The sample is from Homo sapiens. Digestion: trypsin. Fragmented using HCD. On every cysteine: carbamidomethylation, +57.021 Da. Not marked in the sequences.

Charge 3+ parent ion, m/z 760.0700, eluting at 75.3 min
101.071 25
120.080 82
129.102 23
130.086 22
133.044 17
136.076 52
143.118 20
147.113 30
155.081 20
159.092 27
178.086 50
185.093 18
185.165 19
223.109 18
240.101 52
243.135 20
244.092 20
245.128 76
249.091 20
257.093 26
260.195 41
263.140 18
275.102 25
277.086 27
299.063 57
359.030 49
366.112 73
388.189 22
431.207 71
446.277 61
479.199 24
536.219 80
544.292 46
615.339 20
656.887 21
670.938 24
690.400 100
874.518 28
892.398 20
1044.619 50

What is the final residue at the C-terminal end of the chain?
Lysine, written K.

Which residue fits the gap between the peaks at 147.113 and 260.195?
A difference of 113.082 is observed; it matches leucine or isoleucine (L/I), residue mass 113.084.

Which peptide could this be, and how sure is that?
  (ac)-YCIGLNETQLGIIAPFWLK, very high

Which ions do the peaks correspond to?
y(1) at 147.113, y(2) at 260.195, y(3) at 446.277, y(5) at 690.400, y(7) at 874.518, y(9) at 1044.619, b(2) at 366.112, b(3) at 479.199, b(4) at 536.219, b(7) at 892.398, y(1)-H2O at 129.102, y(1)-NH3 at 130.086, a(1) at 178.086, internal-NE at 244.092, internal-PF at 245.128, internal-PFW at 431.207, internal-PFWL at 544.292, imm. Q at 101.071, imm. F at 120.080, imm. C(cam) at 133.044, imm. Y at 136.076, imm. W at 159.092